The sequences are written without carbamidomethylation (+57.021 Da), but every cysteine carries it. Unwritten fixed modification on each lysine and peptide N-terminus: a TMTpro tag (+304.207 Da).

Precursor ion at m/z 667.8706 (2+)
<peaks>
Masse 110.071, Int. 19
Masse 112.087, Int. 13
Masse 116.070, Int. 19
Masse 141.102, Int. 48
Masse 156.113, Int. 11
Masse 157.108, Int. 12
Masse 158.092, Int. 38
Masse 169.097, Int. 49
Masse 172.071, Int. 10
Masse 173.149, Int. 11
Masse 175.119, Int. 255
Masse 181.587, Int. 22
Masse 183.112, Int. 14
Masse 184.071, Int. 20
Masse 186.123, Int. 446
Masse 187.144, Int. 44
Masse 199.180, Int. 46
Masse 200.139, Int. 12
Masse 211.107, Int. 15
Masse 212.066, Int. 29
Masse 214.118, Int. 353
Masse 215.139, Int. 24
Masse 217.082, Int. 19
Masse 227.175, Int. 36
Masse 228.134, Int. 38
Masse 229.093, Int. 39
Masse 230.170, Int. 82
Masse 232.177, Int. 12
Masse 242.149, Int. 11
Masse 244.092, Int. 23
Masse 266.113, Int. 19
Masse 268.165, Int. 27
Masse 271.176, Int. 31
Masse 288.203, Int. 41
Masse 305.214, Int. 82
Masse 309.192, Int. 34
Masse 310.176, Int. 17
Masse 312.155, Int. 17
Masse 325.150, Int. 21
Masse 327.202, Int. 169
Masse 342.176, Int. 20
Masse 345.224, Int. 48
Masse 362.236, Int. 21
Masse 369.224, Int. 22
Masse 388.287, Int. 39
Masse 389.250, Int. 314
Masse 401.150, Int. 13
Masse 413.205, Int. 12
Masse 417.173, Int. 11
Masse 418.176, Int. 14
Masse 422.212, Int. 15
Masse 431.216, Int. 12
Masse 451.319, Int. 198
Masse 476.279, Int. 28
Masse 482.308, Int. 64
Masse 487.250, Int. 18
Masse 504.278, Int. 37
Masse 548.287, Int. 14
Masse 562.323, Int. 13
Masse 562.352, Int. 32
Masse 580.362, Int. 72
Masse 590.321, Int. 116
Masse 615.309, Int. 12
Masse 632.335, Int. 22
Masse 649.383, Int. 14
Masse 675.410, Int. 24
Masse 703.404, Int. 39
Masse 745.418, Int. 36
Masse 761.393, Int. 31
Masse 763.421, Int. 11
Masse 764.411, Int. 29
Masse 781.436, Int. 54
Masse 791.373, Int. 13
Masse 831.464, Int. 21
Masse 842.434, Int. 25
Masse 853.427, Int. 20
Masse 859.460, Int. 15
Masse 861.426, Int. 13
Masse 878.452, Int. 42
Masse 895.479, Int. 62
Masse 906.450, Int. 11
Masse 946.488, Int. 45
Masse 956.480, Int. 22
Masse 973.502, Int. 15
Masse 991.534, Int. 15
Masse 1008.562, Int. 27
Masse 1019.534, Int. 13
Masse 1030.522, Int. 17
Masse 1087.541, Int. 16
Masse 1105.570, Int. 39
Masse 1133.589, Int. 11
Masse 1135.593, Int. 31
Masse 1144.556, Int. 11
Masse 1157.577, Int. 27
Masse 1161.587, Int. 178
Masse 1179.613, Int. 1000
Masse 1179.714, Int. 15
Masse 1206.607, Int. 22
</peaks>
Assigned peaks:
mz,ion
389.250,y3
175.119,y1
590.321,b3
305.214,cleaved tag
946.488,b6
288.203,y2
703.404,b4
158.092,y1-17
504.278,y4
745.418,y6
271.176,y2-17
476.279,b2
842.434,y7-17
675.410,a4
632.335,y5
956.480,y8-17
362.236,b1
831.464,b5
342.176,internal-NNL
973.502,y8
859.460,y7
562.323,a3
112.087,Imm-R-17
157.108,y1-18
615.309,y5-17
Best match: GNNLQDTLR - 99%
Modified residues: only the fixed ones | Elemental formula: C49[13C]7H96N16[15N]2O19 | Calculated monoisotopic mass: 1333.7275 Da | Mass error: -0.6 ppm | Matched intensity: 24% | Backbone bonds with an ion: 8 of 8 | Protein: Serine/threonine-protein kinase mTOR (Mtor, Q9JLN9) | Measured neutral mass: 1333.727 Da | Order taken from the database: none

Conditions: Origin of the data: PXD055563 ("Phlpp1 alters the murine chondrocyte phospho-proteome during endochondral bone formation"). Sample from Mus musculus. Conditions of this sample: material: chondrocytes; extract: total protein (unenriched); fraction: 09. Digestion was done with trypsin. What were the spectra measured on? Orbitrap Fusion Lumos.